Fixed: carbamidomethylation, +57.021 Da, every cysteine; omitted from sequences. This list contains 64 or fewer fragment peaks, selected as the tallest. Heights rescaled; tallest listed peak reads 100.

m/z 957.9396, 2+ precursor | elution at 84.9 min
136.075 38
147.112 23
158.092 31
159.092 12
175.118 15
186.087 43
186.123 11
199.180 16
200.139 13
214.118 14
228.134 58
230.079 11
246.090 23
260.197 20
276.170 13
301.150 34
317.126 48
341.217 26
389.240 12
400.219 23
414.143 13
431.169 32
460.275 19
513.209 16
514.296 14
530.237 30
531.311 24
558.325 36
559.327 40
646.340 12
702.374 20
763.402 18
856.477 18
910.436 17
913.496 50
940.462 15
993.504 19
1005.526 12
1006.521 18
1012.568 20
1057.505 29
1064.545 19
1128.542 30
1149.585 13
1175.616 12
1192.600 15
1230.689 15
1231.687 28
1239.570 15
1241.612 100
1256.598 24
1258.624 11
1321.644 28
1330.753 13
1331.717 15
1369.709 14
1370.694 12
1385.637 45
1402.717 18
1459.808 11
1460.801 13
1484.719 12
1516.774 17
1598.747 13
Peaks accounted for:
y(1): 147.112
y(2): 260.197
y(3): 389.240
y(4): 460.275
y(5): 531.311
y(7): 763.402
y(8): 910.436
y(9): 1057.505
y(10): 1128.542
y(11): 1256.598
y(12): 1385.637
y(13): 1484.719
y(14): 1598.747
b(2): 186.087
b(3): 317.126
b(4): 431.169
b(5): 530.237
y(9)-CH4SO: 993.504
y(10)-CH4SO: 1064.545
y(11)-CH4SO: 1192.600
y(11)-NH3: 1239.570
y(12)-CH4SO: 1321.644
b(4)-NH3: 414.143
b(5)-NH3: 513.209
a(2): 158.092
Rank 1: NAMNVEQAFM(+15.99)TMAAEIK - fairly high
Theoretical neutral mass: 1913.8685 Da; Matched intensity: 41%; Backbone bonds with an ion: 14 of 16; Order not shown by the fragments: N1-A2, T11-M12

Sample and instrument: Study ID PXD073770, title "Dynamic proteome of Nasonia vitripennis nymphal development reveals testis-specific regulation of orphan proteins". The material is from Nasonia vitripennis. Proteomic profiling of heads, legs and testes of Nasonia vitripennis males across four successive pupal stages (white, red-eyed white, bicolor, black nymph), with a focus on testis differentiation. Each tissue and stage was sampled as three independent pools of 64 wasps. Proteins were proteolysed with trypsin. MS instrument: Q Exactive HF.